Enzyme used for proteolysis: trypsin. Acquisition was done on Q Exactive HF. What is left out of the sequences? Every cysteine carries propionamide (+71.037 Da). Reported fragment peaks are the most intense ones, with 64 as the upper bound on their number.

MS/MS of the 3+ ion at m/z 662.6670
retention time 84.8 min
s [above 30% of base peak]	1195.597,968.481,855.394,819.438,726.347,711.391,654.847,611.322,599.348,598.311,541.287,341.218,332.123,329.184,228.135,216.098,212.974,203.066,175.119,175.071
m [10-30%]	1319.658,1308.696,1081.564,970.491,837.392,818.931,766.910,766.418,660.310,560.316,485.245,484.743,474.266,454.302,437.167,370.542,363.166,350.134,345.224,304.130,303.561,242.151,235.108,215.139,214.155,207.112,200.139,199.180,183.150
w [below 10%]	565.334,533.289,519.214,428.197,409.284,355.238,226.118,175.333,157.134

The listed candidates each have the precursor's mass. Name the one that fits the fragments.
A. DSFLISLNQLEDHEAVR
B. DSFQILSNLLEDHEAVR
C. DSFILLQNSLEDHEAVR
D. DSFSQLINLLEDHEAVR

Option D: DSFSQLINLLEDHEAVR. A count of matched b and y ions gives 12 for A, 16 for B, 12 for C and 20 for D.

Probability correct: 0.99
Marked peaks: a2 at 175.071, y1 at 175.119, internal IN-CO at 200.139, b2 at 203.066, internal SF-CO at 207.112, internal QL-CO at 214.155, internal SQ at 216.098, internal IN at 228.135, internal SF at 235.108, internal QL at 242.151, internal SQL at 329.184, b3-H2O at 332.123, internal LIN at 341.218, y3 at 345.224, b3 at 350.134, internal FSQ at 363.166, y7²⁺ at 428.197, b4 at 437.167, internal LINL at 454.302, y4 at 474.266, y8²⁺ at 484.743, y9²⁺ at 541.287, y10²⁺ at 598.311, y5 at 611.322, y11²⁺ at 654.847, y12²⁺ at 711.391, y6 at 726.347, y13-H2O²⁺ at 766.418, y13-NH3²⁺ at 766.910, y14²⁺ at 818.931, y14²⁺+i at 819.438, y7-H2O at 837.392, y7 at 855.394, y8 at 968.481, y9 at 1081.564, y10 at 1195.597, y11 at 1308.696